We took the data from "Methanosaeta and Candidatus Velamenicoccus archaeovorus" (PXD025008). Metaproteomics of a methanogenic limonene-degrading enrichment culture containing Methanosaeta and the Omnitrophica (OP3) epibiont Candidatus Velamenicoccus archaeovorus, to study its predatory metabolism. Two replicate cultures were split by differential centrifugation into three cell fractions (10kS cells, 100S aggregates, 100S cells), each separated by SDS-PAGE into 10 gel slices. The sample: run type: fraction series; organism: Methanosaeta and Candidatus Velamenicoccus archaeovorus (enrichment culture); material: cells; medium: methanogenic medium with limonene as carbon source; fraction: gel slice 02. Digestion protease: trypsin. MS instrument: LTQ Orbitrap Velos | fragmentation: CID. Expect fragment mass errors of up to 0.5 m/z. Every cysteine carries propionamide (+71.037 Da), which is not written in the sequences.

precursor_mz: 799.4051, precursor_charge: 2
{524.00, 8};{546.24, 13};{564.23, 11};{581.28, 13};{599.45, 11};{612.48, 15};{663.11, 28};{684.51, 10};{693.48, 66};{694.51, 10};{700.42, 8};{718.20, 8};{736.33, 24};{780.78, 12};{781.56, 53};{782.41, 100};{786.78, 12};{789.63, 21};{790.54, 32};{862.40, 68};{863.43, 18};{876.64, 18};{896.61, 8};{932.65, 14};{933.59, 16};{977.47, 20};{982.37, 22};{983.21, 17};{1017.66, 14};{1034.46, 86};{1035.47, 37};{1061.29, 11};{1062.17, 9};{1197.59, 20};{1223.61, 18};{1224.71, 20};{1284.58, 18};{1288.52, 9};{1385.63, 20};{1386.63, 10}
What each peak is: 581.28 = y5+, 862.40 = y8+ +PAL, 977.47 = y9+ +D, 1034.46 = y10+ +G, 1197.59 = y11+ +Y, 599.45 = y11++, 1284.58 = y12+ +S, 1385.63 = y13+ +T, 693.48 = y13++, 564.23 = b5+, 736.33 = b7+ +GD, 1288.52 = b13+, 546.24 = b5-H2O+, 718.20 = b7-H2O+, 790.54 = prec-H2O++, 863.43 = y8+ isotope, 1035.47 = y10+ isotope, 1386.63 = y13+ isotope
Top hit: LVTSYGDPALDGVYK (99%)
PTMs: none; Molecular formula: C73H112N16O24; Explained intensity: 52%; Bond coverage: 8 of 14